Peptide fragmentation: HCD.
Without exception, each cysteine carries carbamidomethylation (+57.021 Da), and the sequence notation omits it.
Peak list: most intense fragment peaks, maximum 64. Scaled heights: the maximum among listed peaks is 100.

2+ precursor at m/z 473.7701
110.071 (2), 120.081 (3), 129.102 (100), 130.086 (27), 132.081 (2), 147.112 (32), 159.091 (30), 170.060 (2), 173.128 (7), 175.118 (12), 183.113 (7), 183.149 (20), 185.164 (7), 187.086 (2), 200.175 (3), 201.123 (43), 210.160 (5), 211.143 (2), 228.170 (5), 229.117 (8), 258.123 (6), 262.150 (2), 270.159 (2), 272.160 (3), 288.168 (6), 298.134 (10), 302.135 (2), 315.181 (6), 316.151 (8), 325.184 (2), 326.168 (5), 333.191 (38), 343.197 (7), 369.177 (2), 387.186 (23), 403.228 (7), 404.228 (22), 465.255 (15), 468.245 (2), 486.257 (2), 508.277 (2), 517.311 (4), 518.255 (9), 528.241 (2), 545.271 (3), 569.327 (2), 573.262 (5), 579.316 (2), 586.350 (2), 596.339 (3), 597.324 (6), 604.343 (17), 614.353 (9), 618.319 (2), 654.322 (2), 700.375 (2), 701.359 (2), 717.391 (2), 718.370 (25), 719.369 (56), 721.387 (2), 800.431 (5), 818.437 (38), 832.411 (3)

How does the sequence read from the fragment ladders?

Neutral mass 945.526 Da (precursor m/z 473.7701, 2+).

y ions, from the C-terminus, starting at water plus a proton (19.018):
y1 147.112: +128.094 = K
y2 333.191: +186.079 = W
y3 404.228: +71.037 = A
y4 517.311: +113.083 = L/I
y5 604.343: +87.032 = S
y6 719.369: +115.026 = D
y7 818.437: +99.068 = V
Spacing between the final y ion and MH+: 128.10 = K

Series: b; read from: N-terminus; start: a proton (1.007):
b2 228.170: +227.163 = possibly K + V
b3 343.197: +115.027 = D
b? 614.353: +271.156 = residues not identified by this step
b? 800.431: +186.078 = W
Gap between the last b ion and the whole peptide (MH+, less water): 128.09 = K

The peptide comes out as KVDSIAWK, calculated mass 945.528 Da. These steps cannot tell L from I.

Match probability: 0.99
Annotation:
m/z 129.10: y1-H2O
m/z 130.09: y1-NH3
m/z 147.11: y1
m/z 159.09: immonium W
m/z 173.13: int SI-CO
m/z 183.11: int SI-H2O
m/z 200.18: a2
m/z 201.12: int SI
m/z 210.16: b2-H2O
m/z 211.14: b2-NH3
m/z 228.17: b2
m/z 258.12: int AW
m/z 272.16: b5++
m/z 302.14: int VDS
m/z 315.18: y2-H2O
m/z 316.15: int DSI
m/z 325.18: b3-H2O
m/z 326.17: b3-NH3
m/z 333.19: y2
m/z 343.20: b3
m/z 387.19: int DSIA
m/z 404.23: y3
m/z 465.26: precursor-NH3++
m/z 517.31: y4
m/z 586.35: a6
m/z 596.34: b6-H2O
m/z 597.32: b6-NH3
m/z 604.34: y5
m/z 614.35: b6
m/z 701.36: y6-H2O
m/z 719.37: y6
m/z 800.43: b7
m/z 818.44: y7